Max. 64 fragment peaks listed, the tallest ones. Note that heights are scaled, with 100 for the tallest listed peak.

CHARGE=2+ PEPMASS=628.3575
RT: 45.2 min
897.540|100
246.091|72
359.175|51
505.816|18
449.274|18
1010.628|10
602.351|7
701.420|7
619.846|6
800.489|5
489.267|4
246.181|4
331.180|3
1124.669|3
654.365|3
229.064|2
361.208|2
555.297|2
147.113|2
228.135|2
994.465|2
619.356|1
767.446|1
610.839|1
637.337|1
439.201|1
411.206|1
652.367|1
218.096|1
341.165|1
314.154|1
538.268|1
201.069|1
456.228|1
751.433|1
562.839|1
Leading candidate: MNLPVVLQDVK (confidence 0.99)
Elemental formula: C56H98N14O16S
Neutral mass: 1254.700 Da
Order not shown by the fragments: none
Assignments:
y1 147.11
y2 246.18
y3 361.21
y4 489.27
y5 602.35
y6 701.42
y7 800.49
y8 897.54
y8^2 449.27
y9 1010.63
y9^2 505.82
y10 1124.67
y10^2 562.84
b2 246.09
b3 359.18
b4 456.23
b5 555.30
b6 654.37
b7 767.45
b2-NH3 229.06
b3-H2O 341.17
b4-NH3 439.20
b5-NH3 538.27
b6-NH3 637.34
a2 218.10
a3 331.18
prec-H2O^2 619.36
prec-NH3^2 619.85
internal NL 228.14
internal PVVLQD 652.37

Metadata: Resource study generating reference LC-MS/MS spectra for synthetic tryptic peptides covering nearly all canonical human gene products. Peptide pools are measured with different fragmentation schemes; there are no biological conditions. Conditions of this sample: run type: standard. MS2 fragmentation method: HCD. Material: synthetic peptides.